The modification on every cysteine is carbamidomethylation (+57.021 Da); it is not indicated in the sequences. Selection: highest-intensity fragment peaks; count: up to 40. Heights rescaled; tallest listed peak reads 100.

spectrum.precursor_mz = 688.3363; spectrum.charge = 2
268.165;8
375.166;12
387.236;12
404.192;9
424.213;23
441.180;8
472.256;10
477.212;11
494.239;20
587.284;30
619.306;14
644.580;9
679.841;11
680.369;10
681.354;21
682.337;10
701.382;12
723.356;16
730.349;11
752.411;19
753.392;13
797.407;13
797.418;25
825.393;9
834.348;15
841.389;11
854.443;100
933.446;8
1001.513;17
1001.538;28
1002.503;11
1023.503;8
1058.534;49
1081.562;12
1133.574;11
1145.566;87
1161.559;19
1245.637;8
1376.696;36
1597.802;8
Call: MVSGFGPIYNYK
Match probability: 99%
Runners-up: -
PTMs: none | Calculated mass: 1374.6642 Da | Error: -4.5 ppm | Explained intensity: 44% | Source protein: C4b-binding protein alpha chain (C4BPA, P04003) | Residues: 249-260 | Protein's organism: Homo sapiens | Cleavage: one end was not made by the enzyme
Fragment matches:
268.165	internal GPI
375.166	b4
441.180	internal YNY
587.284	y4
797.418	y6
854.443	y7
1001.513	y8
1058.534	y9
1145.566	y10

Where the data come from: Material from Homo sapiens was analysed. Peptides were produced with trypsin as the protease. MS used: timsTOF Pro. Charge deconvolution was applied to those fragments whose charge was readable.